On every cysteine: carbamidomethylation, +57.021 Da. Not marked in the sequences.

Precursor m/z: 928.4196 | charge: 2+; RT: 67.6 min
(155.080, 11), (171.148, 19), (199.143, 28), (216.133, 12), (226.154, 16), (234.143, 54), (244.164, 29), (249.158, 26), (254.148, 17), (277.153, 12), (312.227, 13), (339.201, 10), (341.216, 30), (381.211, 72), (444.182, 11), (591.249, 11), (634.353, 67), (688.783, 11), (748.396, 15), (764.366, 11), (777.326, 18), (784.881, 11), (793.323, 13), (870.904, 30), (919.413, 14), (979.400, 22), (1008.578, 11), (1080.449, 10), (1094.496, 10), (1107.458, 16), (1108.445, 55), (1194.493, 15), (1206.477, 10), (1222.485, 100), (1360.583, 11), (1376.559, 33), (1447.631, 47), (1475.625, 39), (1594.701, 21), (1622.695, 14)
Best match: DGDRFWW[Oxidation]ENPGVFSK
Match confidence: 35%
Competing matches: DGDRFW[Oxidation]WENPGVFSK (35%); something else (30%)
Annotated peaks (best match):
m/z 234.143: y2
m/z 381.211: y3
m/z 634.353: y6
m/z 748.396: y7
m/z 784.881: y12 2+
m/z 870.904: y14 2+
m/z 444.182: b4
m/z 591.249: b5
m/z 777.326: b6
m/z 979.400: b7
m/z 1108.445: b8
m/z 1222.485: b9
m/z 1376.559: b11
m/z 688.783: b11 2+
m/z 1475.625: b12
m/z 1622.695: b13
m/z 216.133: y2-H2O
m/z 1080.449: a8
m/z 1194.493: a9
m/z 1447.631: a12
m/z 1594.701: a13
m/z 919.413: precursor-H2O 2+
m/z 155.080: internal PG
m/z 254.148: internal PGV

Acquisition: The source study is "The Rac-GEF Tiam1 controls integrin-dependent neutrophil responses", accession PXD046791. The biological source of the sample is Mus musculus. Conditions of this sample: material: neutrophils; treatment: fMLP; bait GST-Rac1-G15A; extract: GST-Rac1-G15A pull-down, high-pH reversed-phase fractions. Cleaved with trypsin. MS2 spectra: HCD, acquired on Orbitrap Fusion Lumos.